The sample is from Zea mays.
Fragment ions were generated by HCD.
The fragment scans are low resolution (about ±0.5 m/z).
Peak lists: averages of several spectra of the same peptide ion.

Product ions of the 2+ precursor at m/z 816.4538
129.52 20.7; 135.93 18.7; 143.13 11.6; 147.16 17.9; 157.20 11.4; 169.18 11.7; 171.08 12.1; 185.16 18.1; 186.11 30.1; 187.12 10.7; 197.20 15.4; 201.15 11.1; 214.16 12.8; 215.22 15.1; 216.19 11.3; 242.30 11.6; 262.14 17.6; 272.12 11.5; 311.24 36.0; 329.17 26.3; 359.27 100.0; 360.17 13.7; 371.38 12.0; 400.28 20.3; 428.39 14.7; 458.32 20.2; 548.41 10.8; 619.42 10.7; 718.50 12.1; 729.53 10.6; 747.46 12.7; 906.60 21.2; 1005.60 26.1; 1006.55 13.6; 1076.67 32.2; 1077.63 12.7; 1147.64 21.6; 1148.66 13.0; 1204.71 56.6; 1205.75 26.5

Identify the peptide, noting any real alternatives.
  LTNVGAAVTSFLVPDK: 99%

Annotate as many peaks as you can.
359.27 (y3), 1204.71 (y12), 311.24 (b3-H2O), 1076.67 (y10), 1205.75 (y12 13C), 329.17 (b3), 1005.60 (y9), 1147.64 (y11), 906.60 (y8), 400.28 (a4), 458.32 (y4), 147.16 (y1), 262.14 (y2), 197.20 (b2-H2O), 215.22 (b2), 428.39 (b4), 360.17 (y3 13C), 1006.55 (y9 13C), 1148.66 (y11 13C), 1077.63 (y10 13C), 718.50 (y6)

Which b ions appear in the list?
b2, b3 and b4.

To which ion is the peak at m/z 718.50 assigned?
m/z 718.50 is assigned as y6, that is, the last 6 residues (FLVPDK), charge 1+.